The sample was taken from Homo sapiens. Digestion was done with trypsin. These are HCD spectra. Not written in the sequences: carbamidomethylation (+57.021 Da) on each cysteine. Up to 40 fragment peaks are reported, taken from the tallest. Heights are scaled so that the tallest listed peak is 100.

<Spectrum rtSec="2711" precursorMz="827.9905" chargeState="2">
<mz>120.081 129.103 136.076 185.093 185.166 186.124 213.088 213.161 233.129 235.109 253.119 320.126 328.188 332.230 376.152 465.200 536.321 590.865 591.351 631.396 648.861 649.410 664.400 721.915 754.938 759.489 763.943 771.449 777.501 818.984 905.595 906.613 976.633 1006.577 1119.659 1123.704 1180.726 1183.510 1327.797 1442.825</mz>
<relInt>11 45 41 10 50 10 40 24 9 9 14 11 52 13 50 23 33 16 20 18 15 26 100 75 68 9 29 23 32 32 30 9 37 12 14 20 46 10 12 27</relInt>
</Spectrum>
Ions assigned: 664.400: y12++, 721.915: y13++, 754.938: b14++, 328.188: b3, 185.166: a2, 1180.726: y11, 129.103: y1-H2O, 976.633: y9, 536.321: y5, 777.501: y7, 818.984: prec-H2O++, 905.595: y8, 1442.825: y13, 649.410: y6, 213.161: b2, 771.449: y14++, 1123.704: y10, 590.865: y11++, 1119.659: b10, 332.230: y3, 1006.577: b9, 1327.797: y12, 320.126: internal DFG, 120.081: imm F, 186.124: internal GK
Putative IDs:
1. LVDFGFAKKIGFGKK 99%
PTMs: none; Elemental formula: C81H127N19O18; Calculated monoisotopic mass: 1653.9606 Da; Share of listed intensity explained: 73%; From protein: cGMP-dependent protein kinase 1 (PRKG1, Q13976); Location: 500-514; Organism: Homo sapiens; Neutral mass: 1653.966 Da